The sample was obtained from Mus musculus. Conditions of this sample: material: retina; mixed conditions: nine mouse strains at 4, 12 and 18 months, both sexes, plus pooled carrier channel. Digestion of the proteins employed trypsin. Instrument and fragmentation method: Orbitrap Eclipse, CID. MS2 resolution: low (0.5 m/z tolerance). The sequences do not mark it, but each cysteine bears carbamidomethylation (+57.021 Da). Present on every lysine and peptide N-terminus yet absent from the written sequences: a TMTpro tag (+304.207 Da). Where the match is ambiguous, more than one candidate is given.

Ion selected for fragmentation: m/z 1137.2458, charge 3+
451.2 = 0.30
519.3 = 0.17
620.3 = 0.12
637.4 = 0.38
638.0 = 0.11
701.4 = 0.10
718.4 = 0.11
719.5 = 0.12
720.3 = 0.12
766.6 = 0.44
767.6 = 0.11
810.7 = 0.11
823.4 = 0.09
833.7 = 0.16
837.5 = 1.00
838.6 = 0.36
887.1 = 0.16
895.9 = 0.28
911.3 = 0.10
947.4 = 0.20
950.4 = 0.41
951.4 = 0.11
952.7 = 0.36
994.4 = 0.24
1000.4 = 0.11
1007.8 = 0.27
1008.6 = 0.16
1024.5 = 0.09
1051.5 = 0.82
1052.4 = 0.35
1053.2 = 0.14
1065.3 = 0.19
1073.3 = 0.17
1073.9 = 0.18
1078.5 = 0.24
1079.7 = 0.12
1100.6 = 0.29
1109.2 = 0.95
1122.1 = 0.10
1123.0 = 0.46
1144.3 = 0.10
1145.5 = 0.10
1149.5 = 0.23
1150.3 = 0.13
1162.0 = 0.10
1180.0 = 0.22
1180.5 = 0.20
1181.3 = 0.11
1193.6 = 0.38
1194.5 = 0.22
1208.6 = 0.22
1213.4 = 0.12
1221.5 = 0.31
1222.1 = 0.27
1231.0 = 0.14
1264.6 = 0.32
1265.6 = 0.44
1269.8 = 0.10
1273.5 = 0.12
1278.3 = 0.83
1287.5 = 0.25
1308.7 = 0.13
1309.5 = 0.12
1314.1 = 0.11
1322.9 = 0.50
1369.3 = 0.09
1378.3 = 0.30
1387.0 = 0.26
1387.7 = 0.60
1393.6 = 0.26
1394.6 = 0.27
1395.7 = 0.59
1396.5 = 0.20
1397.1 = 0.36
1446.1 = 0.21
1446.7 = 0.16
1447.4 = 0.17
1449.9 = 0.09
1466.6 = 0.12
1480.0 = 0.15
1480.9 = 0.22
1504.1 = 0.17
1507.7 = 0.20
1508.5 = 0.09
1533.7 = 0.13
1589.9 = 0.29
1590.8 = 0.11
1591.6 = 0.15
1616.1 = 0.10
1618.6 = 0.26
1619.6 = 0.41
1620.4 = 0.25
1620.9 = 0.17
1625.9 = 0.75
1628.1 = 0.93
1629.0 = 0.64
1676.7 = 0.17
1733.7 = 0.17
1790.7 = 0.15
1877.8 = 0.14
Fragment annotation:
m/z 451.2: y1
m/z 637.4: y2
m/z 766.6: y3
m/z 837.5: y4
m/z 950.4: y5
m/z 1193.6: y8
m/z 1308.7: y9
m/z 1395.7: y10
m/z 1589.9: y12
m/z 1676.7: y13
m/z 895.9: y14 2+
m/z 952.7: y15 2+
m/z 1073.9: y17 2+
m/z 1446.1: y24 2+
m/z 1504.1: y25 2+
m/z 519.3: b2
m/z 620.3: b3
m/z 719.5: b4
m/z 947.4: b6
m/z 1078.5: b7
m/z 1149.5: b8
m/z 1264.6: b9
m/z 1393.6: b10
m/z 1619.6: b12
m/z 1733.7: b13
m/z 911.3: b14 2+
m/z 1877.8: b15
m/z 1109.2: b18 2+
m/z 1180.0: b20 2+
m/z 1231.0: b21 2+
m/z 1287.5: b22 2+
m/z 1322.9: b23 2+
m/z 701.4: b4-H2O
m/z 1278.3: b22-H2O 2+
m/z 1378.3: b24-H2O 2+
m/z 1051.5: y6 or b17 2+
m/z 767.6: y3 13C
m/z 838.6: y4 13C
m/z 951.4: y5 13C
m/z 1194.5: y8 13C
m/z 1394.6: b10 13C
m/z 1590.8: y12 13C
Suggested sequence: VDTVNNMADELINSGHSDAATIAEWK (high)
Modified residues: only the fixed ones
Molecular formula: C134[13C]14H235N35[15N]4O50S
Theoretical neutral mass: 3408.7117 Da
Matched intensity: 51%
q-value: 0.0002
From protein: Spectrin beta chain, non-erythrocytic 1 (Sptbn1, Q62261)
Protein positions: 1755-1780
Taxon: Mus musculus